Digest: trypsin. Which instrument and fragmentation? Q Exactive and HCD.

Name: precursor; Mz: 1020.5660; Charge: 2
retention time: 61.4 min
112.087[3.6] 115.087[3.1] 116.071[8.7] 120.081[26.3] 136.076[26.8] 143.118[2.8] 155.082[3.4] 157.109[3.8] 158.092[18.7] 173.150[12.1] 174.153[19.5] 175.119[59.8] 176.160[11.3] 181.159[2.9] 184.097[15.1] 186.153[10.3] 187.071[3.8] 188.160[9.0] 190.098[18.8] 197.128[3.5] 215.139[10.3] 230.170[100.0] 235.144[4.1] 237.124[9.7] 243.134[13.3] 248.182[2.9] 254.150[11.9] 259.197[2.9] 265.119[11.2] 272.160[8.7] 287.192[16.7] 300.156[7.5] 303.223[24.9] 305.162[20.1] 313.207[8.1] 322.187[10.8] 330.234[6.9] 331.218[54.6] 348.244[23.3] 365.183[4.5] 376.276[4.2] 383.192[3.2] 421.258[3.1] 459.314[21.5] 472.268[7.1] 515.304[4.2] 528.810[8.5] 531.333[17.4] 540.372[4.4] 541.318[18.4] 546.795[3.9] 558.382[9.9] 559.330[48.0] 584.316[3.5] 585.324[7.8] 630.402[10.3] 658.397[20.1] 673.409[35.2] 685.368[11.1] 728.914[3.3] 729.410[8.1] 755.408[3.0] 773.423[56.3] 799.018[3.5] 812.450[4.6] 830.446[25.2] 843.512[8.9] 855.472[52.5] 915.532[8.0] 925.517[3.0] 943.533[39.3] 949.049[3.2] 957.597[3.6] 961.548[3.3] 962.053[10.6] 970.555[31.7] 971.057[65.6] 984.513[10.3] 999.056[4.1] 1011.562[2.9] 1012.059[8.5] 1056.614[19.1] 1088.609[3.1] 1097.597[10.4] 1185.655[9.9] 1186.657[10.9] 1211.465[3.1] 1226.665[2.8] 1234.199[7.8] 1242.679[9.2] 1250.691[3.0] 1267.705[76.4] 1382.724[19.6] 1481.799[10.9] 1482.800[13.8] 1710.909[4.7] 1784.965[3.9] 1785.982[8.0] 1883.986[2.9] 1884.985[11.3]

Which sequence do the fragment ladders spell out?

Since the precursor at m/z 1020.5660 has charge 2+, its neutral mass is 2039.117 Da.

y series, C-terminal end first, starting from the mass of water plus a proton (19.018):
y1 175.119: +156.101 = R
y2 322.187: +147.068 = F
y3 421.258: +99.071 = V
y4 584.316: +163.058 = Y
y5 685.368: +101.052 = T
y7 855.472: +170.104 = tentatively A + V, or G + L/I, order unknown
y8 984.513: +129.041 = E
y9 1097.597: +113.084 = L/I
y11 1267.705: +170.108 = tentatively A + V, or G + L/I, order unknown
y12 1382.724: +115.019 = D
y13 1481.799: +99.075 = V
Intact peptide (MH+) less the final y ion: 558.33 = a gap that this step does not resolve

With a proton (1.007) as the starting point, the b ladder from the N-terminus reads:
b1 331.218: +330.211 = T with the terminal +229.16
b(n) 559.330: +228.112 = tentatively D + L/I, or E + V, or M + P, order unknown
b(n) 658.397: +99.067 = V
b(n) 773.423: +115.026 = D
b(n) 830.446: +57.023 = G
b(n) 943.533: +113.087 = L/I
b(n) 1056.614: +113.081 = L/I
b(n) 1185.655: +129.041 = E
b(n) 1242.679: +57.024 = G

Across the two ladders, b 1242.679 to the complement of y 685.368: 113.08 = L/I

Together the steps give (+229.16)-T[gap 228.112]VDGLLEGLTYVFR, with each open stretch written as its mass. I and L are not distinguished.

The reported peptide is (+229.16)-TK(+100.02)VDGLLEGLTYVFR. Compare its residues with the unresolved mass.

K(+100.02) weighs 228.111, for the gap of 228.112.
Peptide mass: 2039.114 Da (calculated).

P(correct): 0.90
Marked peaks: 175.12 is y1, 322.19 is y2, 421.26 is y3, 584.32 is y4, 685.37 is y5, 855.47 is y7, 984.51 is y8, 1097.60 is y9, 1267.71 is y11, 1382.72 is y12, 1481.80 is y13, 331.22 is b1, 559.33 is b2, 658.40 is b3, 773.42 is b4, 830.45 is b5, 943.53 is b6, 1056.61 is b7, 528.81 is b7++, 1185.66 is b8, 1242.68 is b9, 728.91 is b11++, 157.11 is y1-H2O, 158.09 is y1-NH3, 305.16 is y2-NH3, 541.32 is b2-H2O, 755.41 is b4-H2O, 925.52 is b6-H2O, 303.22 is a1, 531.33 is a2, 630.40 is a3, 915.53 is a6, 1011.56 is precursor-H2O++, 1012.06 is precursor-NH3++, 187.07 is EG internal, 197.13 is LT-H2O internal, 215.14 is LT internal, 237.12 is TY-CO internal, 243.13 is LE internal, 254.15 is GLT-H2O internal, 265.12 is TY internal, 272.16 is GLT internal, 300.16 is LEG internal, 112.09 is imm R-NH3, 120.08 is imm F, 136.08 is imm Y, 230.17 is intact tag, 1186.66 is b8 iso1, 1482.80 is y13 iso1